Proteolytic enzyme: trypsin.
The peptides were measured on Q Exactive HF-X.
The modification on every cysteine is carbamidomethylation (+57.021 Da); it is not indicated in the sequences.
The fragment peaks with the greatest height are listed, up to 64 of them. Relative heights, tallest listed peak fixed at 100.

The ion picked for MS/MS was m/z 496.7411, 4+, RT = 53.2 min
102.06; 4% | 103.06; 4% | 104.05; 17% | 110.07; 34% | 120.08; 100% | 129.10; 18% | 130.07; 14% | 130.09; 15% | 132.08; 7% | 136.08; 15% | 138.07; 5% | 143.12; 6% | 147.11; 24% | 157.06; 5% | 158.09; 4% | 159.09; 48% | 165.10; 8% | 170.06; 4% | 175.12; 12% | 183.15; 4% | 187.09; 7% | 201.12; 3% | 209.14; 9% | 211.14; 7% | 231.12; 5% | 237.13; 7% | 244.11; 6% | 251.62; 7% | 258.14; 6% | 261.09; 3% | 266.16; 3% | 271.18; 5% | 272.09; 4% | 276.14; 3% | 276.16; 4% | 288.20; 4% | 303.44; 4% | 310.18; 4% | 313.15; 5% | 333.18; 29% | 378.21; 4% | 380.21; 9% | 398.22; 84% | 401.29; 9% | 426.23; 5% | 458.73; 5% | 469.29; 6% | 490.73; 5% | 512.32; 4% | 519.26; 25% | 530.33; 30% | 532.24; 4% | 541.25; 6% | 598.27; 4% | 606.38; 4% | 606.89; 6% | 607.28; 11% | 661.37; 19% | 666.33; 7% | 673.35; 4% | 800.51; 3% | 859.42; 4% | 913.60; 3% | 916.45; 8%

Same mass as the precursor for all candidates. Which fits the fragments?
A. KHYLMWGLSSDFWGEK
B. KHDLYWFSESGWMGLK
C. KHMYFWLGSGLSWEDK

Select A (KHYLMWGLSSDFWGEK). Match counts for b and y ions: 10 for A, 2 for B and 2 for C.

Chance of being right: 99%
Explained peaks: 120.08 is immonium F | 159.09 is immonium W | 110.07 is immonium H | 333.18 is y3 | 519.26 is y4 | 147.11 is y1 | 129.10 is y1-H2O | 104.05 is immonium M | 130.09 is y1-NH3 | 136.08 is immonium Y | 916.45 is b7 | 251.62 is y4-NH3^2 | 666.33 is y5 | 258.14 is y2-H2O | 244.11 is internal WG | 458.73 is b7^2 | 673.35 is b5 | 859.42 is b6 | 102.06 is immonium E | 276.16 is y2 | 201.12 is internal LS | 266.16 is b2